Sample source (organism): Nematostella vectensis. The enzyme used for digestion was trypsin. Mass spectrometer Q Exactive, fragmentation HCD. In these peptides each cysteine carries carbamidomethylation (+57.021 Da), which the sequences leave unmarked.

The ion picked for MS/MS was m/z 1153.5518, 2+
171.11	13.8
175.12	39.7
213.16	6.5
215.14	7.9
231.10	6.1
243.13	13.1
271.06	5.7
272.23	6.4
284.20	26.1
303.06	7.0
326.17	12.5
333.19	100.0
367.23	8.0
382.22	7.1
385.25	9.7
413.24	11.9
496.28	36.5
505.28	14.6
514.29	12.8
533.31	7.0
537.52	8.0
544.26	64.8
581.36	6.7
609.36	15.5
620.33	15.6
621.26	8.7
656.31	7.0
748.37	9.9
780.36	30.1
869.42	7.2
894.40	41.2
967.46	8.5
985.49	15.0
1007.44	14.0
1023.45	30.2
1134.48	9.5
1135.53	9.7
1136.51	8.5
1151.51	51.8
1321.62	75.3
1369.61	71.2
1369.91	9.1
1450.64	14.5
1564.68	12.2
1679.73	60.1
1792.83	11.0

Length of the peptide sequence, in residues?
Residues: 21.

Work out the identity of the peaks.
[(171.11, "b2"), (175.12, "y1"), (213.16, "internal VI"), (215.14, "internal TI"), (231.10, "internal ET"), (243.13, "internal IE"), (284.20, "b3"), (333.19, "y3"), (385.25, "a4"), (413.24, "b4"), (496.28, "b5-H2O"), (514.29, "b5"), (533.31, "y5"), (609.36, "b6-H2O"), (620.33, "y6"), (780.36, "y7"), (894.40, "y8"), (967.46, "b9-H2O"), (985.49, "b9"), (1023.45, "y9"), (1134.48, "y10-NH3"), (1151.51, "y10"), (1321.62, "y12"), (1450.64, "y13"), (1564.68, "y14"), (1679.73, "y15"), (1792.83, "y16")]

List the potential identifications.
AVIETIDNEGLQENCSTVGTR
Probability: 0.90

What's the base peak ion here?
m/z 333.19: y3, the last 3 residues (GTR), charge 1+.